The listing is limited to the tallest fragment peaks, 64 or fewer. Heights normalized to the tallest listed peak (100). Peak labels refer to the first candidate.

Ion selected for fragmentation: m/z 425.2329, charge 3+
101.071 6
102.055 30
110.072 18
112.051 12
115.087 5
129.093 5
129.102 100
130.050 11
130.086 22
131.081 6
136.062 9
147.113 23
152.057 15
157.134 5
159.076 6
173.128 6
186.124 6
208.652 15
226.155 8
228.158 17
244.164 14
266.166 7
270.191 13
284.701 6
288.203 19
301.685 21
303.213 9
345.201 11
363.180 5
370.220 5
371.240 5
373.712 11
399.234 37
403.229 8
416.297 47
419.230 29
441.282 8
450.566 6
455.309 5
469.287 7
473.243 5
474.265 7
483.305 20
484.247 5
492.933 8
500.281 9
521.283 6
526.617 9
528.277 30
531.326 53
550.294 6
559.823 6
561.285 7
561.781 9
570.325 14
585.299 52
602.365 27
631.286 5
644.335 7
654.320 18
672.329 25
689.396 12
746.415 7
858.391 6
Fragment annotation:
147.113	y1
303.213	y2
416.297	y3
208.652	y3^2
531.326	y4
266.166	y4^2
602.365	y5
301.685	y5^2
689.396	y6
345.201	y6^2
746.415	y7
373.712	y7^2
270.191	b2
399.234	b3
528.277	b4
585.299	b5
672.329	b6
858.391	b8
129.102	y1-H2O
130.086	y1-NH3
550.294	y10-H2O^2
654.320	b6-H2O
363.180	b7-H2O^2
371.240	a3
500.281	a4
644.335	a6
419.230	prec-H2O^3
131.081	int(SA-CO)
159.076	int(SA)
102.055	imm(E)
Putative peptide: RIEEGSADLRK [almost certain, 99%]
Monoisotopic mass: 1272.6786 Da
Precursor error: -1.4 ppm
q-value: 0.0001
Protein: Rho GTPase-activating protein 22 (ARHGAP22, Q7Z5H3)
Protein positions: 623-633
Species: Homo sapiens
Neutral mass: 1272.677 Da

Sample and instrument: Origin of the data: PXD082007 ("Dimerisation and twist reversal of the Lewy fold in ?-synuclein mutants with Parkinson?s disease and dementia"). The material is from Homo sapiens. Recorded for this sample: material: brain; extract: sarkosyl-insoluble fraction; method: label-free LC-MS/MS, Q Exactive Plus. Proteolysis was carried out with trypsin. MS/MS fragmentation: HCD.